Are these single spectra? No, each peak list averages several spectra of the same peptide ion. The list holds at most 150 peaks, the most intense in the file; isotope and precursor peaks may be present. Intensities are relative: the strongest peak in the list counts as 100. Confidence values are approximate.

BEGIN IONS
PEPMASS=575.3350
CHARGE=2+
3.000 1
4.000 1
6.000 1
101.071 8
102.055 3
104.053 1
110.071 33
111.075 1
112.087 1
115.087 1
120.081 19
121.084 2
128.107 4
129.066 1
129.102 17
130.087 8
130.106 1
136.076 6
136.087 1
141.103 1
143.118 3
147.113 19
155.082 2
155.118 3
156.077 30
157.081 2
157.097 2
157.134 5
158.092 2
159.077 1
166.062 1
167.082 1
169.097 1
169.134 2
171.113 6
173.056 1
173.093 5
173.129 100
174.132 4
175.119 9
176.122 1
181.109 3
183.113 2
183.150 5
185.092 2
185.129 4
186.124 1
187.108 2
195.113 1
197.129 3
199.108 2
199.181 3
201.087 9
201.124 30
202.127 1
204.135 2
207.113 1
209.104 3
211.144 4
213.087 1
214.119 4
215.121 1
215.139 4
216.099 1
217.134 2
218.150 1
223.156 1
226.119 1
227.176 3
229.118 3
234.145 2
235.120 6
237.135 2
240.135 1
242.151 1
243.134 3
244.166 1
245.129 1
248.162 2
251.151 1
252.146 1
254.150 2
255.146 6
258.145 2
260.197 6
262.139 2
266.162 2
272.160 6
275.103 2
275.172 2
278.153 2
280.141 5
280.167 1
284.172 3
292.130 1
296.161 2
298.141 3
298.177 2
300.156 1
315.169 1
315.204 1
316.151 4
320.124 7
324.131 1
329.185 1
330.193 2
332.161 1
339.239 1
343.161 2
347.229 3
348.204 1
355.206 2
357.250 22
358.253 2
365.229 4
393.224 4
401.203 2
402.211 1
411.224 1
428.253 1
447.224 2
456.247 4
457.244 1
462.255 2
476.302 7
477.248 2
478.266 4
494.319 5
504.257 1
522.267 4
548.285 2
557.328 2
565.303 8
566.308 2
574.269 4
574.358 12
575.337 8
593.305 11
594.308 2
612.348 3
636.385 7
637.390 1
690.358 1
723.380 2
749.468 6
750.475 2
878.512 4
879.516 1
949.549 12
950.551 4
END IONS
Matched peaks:
mz,ion
147.113,y1 +K
260.197,y2 +L
357.250,y3 +P
636.385,y6 +AAH
749.468,y7 +L
878.512,y8 +E
949.549,y9 +A
201.124,b2 +TV
272.160,b3 +A
401.203,b4 +E
129.102,y1-H2O
130.087,y1-NH3
339.239,y3-H2O
476.302,y4-H2O
183.113,b2-H2O
254.150,b3-H2O
173.129,a2
244.166,a3
575.337,precursor^2+
143.118,internal-VA-CO
157.134,internal-LA-CO
171.113,internal-VA
173.093,internal-AE-CO
181.109,internal-AH-CO
183.150,internal-PL-CO
185.129,internal-LA
201.087,internal-AE
209.104,internal-AH
211.144,internal-PL
215.139,internal-EL-CO
235.120,internal-HP
243.134,internal-EL
280.141,internal-AAH
300.156,internal-VAE
348.204,internal-HPL
393.224,internal-LAAH
102.055,immonium E
110.071,immonium H
111.075,immonium H isotope
130.106,y1-H2O isotope
174.132,a2 isotope
202.127,b2 isotope
358.253,y3 isotope
637.390,y6 isotope
750.475,y7 isotope
879.516,y8 isotope
950.551,y9 isotope
Proposed sequence: TVAELAAHPLK (0.99)
PTMs: none
Formula: C52H88N14O15
Matched intensity: 57%
Cleavages seen: 7 of 10
From protein: Adenosine deaminase (add, P22333)
Position in protein: 254-264

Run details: Derived from Escherichia coli. Fragmentation: HCD.